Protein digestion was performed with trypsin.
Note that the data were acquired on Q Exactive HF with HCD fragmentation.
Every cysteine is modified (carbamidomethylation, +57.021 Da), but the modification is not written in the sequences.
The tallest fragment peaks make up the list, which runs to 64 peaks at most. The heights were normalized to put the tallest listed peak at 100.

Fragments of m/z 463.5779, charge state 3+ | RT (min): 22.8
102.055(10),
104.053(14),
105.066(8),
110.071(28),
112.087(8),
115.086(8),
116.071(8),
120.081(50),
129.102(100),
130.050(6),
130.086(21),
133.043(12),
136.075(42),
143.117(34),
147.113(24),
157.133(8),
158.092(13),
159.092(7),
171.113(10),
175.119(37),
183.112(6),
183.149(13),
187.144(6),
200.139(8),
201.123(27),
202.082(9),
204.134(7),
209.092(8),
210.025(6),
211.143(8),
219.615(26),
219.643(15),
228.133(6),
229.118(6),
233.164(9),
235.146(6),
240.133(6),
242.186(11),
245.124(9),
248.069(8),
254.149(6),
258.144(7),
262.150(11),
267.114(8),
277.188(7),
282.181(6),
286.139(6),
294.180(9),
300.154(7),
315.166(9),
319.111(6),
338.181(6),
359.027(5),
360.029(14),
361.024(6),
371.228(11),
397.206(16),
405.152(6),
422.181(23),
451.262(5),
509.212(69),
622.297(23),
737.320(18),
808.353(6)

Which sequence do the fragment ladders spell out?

Precursor: m/z 463.5779; charge: 3+; neutral mass: 1387.712 Da.

y ladder (C-terminus first), start = water + proton (19.018):
y1 175.119: +156.101 = R
y2 262.150: +87.031 = S
y3 422.181: +160.031 = C(+57.02)
y4 509.212: +87.031 = S
y5 622.297: +113.085 = L/I
y6 737.320: +115.023 = D
y7 808.353: +71.033 = A
Remainder from the last y ion to MH+: 580.37 = an unresolved gap

b ladder (N-terminus first), start = proton (1.007):
b2 242.186: +241.179 = maybe K + L/I; order not shown
b3 371.228: +129.042 = E

b 371.228 plus y 808.353 differs from the neutral mass plus two protons by 210.15 = maybe L/I + P; order not shown

Together the steps give [241.179 Da]E[210.15 Da]ADLSCSR, with each open stretch written as its mass. L is written for L/I.

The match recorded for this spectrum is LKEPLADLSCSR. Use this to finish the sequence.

The gap of 241.179 is LK, calculated 241.179.
The gap of 210.15 is PL, calculated 210.137.
The peptide's calculated mass is 1387.713 Da.

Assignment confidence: 98%
Peak annotations:
175.119	y1
262.150	y2
422.181	y3
509.212	y4
622.297	y5
737.320	y6
808.353	y7
242.186	b2
371.228	b3
158.092	y1-NH3
245.124	y2-NH3
405.152	y3-NH3
282.181	b5-H2O 2+
300.154	LAD internal
397.206	PLAD internal
102.055	Imm-E
112.087	Imm-R-NH3
133.043	Imm-C(cam)